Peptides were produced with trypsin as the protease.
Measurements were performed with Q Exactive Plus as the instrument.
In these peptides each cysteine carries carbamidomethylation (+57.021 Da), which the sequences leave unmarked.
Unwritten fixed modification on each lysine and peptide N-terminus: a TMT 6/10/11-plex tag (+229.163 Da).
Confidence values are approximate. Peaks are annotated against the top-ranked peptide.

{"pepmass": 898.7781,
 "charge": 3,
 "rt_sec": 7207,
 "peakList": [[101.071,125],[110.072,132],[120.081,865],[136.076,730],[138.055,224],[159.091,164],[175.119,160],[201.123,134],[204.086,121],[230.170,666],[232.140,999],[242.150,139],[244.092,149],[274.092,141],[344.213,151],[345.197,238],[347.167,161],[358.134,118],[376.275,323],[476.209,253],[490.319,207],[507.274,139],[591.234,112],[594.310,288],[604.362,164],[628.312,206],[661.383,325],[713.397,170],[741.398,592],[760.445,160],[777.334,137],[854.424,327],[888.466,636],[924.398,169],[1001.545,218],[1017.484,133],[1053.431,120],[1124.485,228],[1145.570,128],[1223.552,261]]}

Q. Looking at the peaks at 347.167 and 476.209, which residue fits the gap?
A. That is a gap of 129.042, so it matches glutamate (E) (residue mass 129.043).

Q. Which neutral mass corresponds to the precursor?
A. A neutral mass of 2693.312 Da follows from (m/z − 1.00728) × 3.

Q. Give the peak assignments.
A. 175.119 is y1 +R, 232.140 is y2 +G, 347.167 is y3 +N(+0.98), 476.209 is y4 +E, 591.234 is y5 +D, 777.334 is y7 +SV, 924.398 is y8 +F, 1124.485 is y10 +AE, 1223.552 is y11 +V, 345.197 is b1 +D, 628.312 is b4 +PEG, 741.398 is b5 +L, 888.466 is b6 +F, 1001.545 is b7 +L, 713.397 is a5, 242.150 is internal LQ, 244.092 is internal QD, 358.134 is internal QDN, 101.071 is imm. Q, 120.081 is imm. F, 230.170 is cleaved tag

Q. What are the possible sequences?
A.
1) DPEGLFLQDNIVAEFSVDEN(+0.98)GR (confidence 0.99)

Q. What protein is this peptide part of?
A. Plasma retinol-binding protein (A0A8C0N622), residues 209 to 230; it is shared, with other genes numbering 3.

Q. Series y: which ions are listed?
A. y1, y2, y3, y4, y5, y7, y8, y10 and y11.

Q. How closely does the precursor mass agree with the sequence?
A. Calc. m/z 898.7747, error +3.8 ppm.